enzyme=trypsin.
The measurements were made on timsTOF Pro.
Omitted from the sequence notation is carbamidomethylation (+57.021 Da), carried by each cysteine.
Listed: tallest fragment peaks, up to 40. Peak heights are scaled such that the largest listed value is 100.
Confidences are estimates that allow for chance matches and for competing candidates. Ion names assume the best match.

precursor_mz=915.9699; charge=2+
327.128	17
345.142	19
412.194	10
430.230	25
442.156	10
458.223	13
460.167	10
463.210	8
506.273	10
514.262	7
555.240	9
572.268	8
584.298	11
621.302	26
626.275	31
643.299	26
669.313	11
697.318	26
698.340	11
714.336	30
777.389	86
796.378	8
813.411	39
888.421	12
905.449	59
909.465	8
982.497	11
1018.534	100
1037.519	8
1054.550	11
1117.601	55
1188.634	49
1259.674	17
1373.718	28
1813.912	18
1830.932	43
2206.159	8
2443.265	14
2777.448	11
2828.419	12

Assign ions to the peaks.
* 506.273 = y4
* 621.302 = y5
* 777.389 = y7
* 905.449 = y8
* 1018.534 = y9
* 1117.601 = y10
* 1188.634 = y11
* 1259.674 = y12
* 1373.718 = y13
* 345.142 = b4
* 458.223 = b5
* 572.268 = b6
* 643.299 = b7
* 714.336 = b8
* 813.411 = b9
* 1054.550 = b11
* 888.421 = y8-17
* 327.128 = b4-18
* 555.240 = b6-17
* 626.275 = b7-17
* 697.318 = b8-17
* 796.378 = b9-17
* 909.465 = b10-17
* 1037.519 = b11-17
* 430.230 = a5
* 1830.932 = p

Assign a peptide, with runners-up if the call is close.
GATDINAAVLQGVDMISR (0.99)

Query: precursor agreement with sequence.
Theoretical m/z = 915.9725, thus error = -2.9 ppm.

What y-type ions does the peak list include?
y4, y5, y7, y8, y9, y10, y11, y12 and y13.

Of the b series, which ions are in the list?
b4, b5, b6, b7, b8, b9 and b11.

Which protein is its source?
Inter-alpha-trypsin inhibitor heavy chain H3-like isoform X1 (LOC109074979, A0A9Q9YLZ8, Cyprinus carpio), residues 345 to 362; it is shared, with other genes numbering 8.